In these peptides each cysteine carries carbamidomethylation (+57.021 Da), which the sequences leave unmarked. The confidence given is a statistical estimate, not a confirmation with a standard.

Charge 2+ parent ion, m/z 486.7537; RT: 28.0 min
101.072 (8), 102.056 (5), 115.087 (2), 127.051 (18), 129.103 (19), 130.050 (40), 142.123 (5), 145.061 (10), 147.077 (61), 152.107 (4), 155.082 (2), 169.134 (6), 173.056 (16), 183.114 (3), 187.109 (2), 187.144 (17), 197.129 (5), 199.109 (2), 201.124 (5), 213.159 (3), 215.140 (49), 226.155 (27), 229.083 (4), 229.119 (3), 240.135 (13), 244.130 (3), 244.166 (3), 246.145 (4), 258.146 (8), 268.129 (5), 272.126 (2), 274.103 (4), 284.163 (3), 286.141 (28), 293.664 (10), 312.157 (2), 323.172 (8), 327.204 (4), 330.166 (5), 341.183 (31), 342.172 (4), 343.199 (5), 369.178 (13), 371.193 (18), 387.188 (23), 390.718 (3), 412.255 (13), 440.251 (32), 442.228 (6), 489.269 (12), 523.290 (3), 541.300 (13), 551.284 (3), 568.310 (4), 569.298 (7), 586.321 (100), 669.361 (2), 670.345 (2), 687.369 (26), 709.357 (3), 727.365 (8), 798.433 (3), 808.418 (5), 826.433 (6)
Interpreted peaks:
- 147.077: y1
- 246.145: y2
- 489.269: y4
- 586.321: y5
- 293.664: y5 2+
- 687.369: y6
- 173.056: b2
- 286.141: b3
- 387.188: b4
- 727.365: b7
- 826.433: b8
- 130.050: y1-NH3
- 229.119: y2-NH3
- 568.310: y5-H2O
- 569.298: y5-NH3
- 669.361: y6-H2O
- 670.345: y6-NH3
- 268.129: b3-H2O
- 369.178: b4-H2O
- 709.357: b7-H2O
- 808.418: b8-H2O
- 145.061: a2
- 258.146: a3
- 798.433: a8
- 187.144: int. LT-CO
- 197.129: int. LT-H2O
- 199.109: int. TP
- 215.140: int. LT
- 226.155: int. PK
- 244.130: int. KD
- 312.157: int. DLT-H2O
- 327.204: int. TPK
- 330.166: int. DLT
- 341.183: int. PKD
- 343.199: int. KDV
- 440.251: int. PKDV
- 442.228: int. TPKD
- 101.072: immonium Q
Best match: GDLTPKDVQ
Match probability: 0.99
Other possibilities: none
Monoisotopic mass: 971.4924 Da | Precursor mass error: +0.5 ppm | Source protein: Tubulin alpha chain (AXG93_2953s1050, A0A176WM50) | Measured neutral mass: 971.493 Da | Specificity: one end was not made by the enzyme

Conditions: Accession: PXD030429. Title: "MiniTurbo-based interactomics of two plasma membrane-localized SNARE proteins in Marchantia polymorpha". Taxon: Marchantia polymorpha. Digestion enzyme: trypsin. These are HCD spectra acquired on Q Exactive.